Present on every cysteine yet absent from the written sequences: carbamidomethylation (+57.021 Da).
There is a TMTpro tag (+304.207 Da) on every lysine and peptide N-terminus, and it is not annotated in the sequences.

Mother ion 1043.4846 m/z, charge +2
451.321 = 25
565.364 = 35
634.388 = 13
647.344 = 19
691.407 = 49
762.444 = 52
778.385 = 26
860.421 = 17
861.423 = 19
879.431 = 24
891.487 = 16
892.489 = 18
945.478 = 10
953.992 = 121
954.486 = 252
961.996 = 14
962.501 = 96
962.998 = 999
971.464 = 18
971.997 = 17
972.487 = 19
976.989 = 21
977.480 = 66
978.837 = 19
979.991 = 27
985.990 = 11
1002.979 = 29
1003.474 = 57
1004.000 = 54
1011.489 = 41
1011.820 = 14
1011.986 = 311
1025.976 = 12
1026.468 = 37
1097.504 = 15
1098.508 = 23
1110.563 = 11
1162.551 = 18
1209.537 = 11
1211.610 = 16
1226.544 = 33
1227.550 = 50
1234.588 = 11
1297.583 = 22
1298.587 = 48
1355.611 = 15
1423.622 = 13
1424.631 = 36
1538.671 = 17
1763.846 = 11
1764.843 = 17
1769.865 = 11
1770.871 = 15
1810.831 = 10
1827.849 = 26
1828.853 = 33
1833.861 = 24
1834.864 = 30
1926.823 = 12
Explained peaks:
- y1 +K, 451.321
- y2 +N, 565.364
- y5 +AGS[Phospho], 860.421
- b3 +NNN, 647.344
- b4 +M, 778.385
- b5 +T, 879.431
- b6 +M[Oxidation], 1026.468
- b7 +A, 1097.504
- b8 +E, 1226.544
- b9 +A, 1297.583
- y3-H3PO4, 634.388
- y4-H3PO4, 691.407
- y5-H3PO4, 762.444
- y6-H3PO4, 891.487
- b5-H2O, 861.423
- b8-CH4SO, 1162.551
- b11-H3PO4, 1423.622
- prec-CH4SO 2+, 1011.489
- b8 13C, 1227.550
Possible identities:
1. NNNMTM[Oxidation]AEAGS[Phospho]NK [0.90]
Chemical formula: C68[13C]14H139N20[15N]4O32PS2 | Theoretical neutral mass: 2084.9517 Da | Error: +1.4 ppm | Taxon: Plasmodium falciparum

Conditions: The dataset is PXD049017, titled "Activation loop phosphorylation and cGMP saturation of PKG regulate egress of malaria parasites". Species sampled: Plasmodium falciparum 3D7. Sample details: strain: 3D7; material: schizonts; treatment: compound 2 for 2 h then washout for 15 min; extract: phosphopeptides (SMOAC TiO2 and Fe-NTA), high pH reversed-phase fraction; tmt mix: PKG-GFP control, pkg T695A and pkg T695E lines (rapamycin treated), 3 biological x 2 technical replicates; fraction: 4. Digestion protease: trypsin. Acquisition details: instrument Orbitrap Eclipse, fragmentation CID.